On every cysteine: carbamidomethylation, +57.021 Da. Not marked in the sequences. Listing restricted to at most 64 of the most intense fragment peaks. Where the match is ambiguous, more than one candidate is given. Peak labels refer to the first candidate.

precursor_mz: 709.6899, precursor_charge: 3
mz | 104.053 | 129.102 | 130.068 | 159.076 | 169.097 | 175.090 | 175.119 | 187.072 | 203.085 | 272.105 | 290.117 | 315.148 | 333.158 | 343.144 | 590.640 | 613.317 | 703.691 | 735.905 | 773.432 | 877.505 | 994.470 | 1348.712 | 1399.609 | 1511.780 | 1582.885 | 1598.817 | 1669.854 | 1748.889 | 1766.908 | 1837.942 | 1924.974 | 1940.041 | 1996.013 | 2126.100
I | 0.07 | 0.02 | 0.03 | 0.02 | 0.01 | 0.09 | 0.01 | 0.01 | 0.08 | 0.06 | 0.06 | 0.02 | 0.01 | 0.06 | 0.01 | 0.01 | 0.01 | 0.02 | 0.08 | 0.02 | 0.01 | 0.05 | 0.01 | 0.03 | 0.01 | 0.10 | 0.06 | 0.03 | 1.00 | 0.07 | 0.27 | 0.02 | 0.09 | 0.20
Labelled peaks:
175.12: y1
773.43: y7
1348.71: y13
1511.78: y14
1598.82: y15
1669.85: y16
1766.91: y17
1837.94: y18
613.32: y18+++
1924.97: y19
1996.01: y20
203.09: b2
290.12: b3
1748.89: y17-H2O
272.11: b3-H2O
343.14: b4-H2O
175.09: a2
703.69: precursor-H2O+++
159.08: internal AS
169.10: internal AP
104.05: imm(M)
Top hit: MASAPASYGSTTTKPMGLLSR [confident]
Mods: none
Bond coverage: 10 of 20
Protein: Sec1 family domain-containing protein 1 (SCFD1, Q8WVM8)
Residues: 502-522
Taxon: Homo sapiens
Neutral mass: 2126.048 Da
Order taken from the database: G9-K14, P15-S20

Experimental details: Sample: Homo sapiens. Conditions of this sample: strain: HCT116; material: cells; treatment: DSP crosslinking; extract: immunoprecipitation, on-bead tryptic digest. Proteolysis was carried out with trypsin. Data acquired on Q Exactive Plus. The software merged each recognised isotope cluster into one peak at charge 1.